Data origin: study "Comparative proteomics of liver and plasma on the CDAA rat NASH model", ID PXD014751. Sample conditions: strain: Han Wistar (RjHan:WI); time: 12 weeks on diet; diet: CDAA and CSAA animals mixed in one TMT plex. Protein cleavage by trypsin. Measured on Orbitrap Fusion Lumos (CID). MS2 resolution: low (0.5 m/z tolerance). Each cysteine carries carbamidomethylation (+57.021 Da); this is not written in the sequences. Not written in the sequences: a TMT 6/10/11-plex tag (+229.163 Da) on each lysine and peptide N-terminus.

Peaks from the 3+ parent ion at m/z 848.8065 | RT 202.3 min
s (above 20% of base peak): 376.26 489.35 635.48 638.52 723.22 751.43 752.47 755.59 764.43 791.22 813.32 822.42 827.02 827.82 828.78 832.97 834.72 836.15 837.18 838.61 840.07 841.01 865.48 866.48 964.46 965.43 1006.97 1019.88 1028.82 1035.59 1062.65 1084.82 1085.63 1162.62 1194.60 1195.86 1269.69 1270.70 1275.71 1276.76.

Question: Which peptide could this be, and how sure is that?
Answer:
1. FINFVPTNLPHAVTCDIK (confidence 99%)

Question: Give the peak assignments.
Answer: y1 376.26, y2 489.35, y9^2 635.48, b9^2 638.52, b4 751.43, b4+i 752.47, b11^2 755.59, y4 764.43, b12^2 791.22, y5 865.48, y5+i 866.48, y6 964.46, y6+i 965.43, b16^2 1028.82, y7 1035.59, y17^2 1084.82, b8 1162.62, y9 1269.69, y9+i 1270.70, b9 1275.71, b9+i 1276.76

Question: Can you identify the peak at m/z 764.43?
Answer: m/z 764.43 is due to y4, that is, the last 4 residues (CDIK), charge 1+.

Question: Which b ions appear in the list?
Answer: b4, b8, b9, b11, b12 and b16.

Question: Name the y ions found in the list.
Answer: y1, y2, y4, y5, y6, y7, y9 and y17.

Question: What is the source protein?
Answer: Cytochrome P450 2C7 (Cyp2c7, P05179), residues 358 to 375; number of other genes with the same peptide: 3.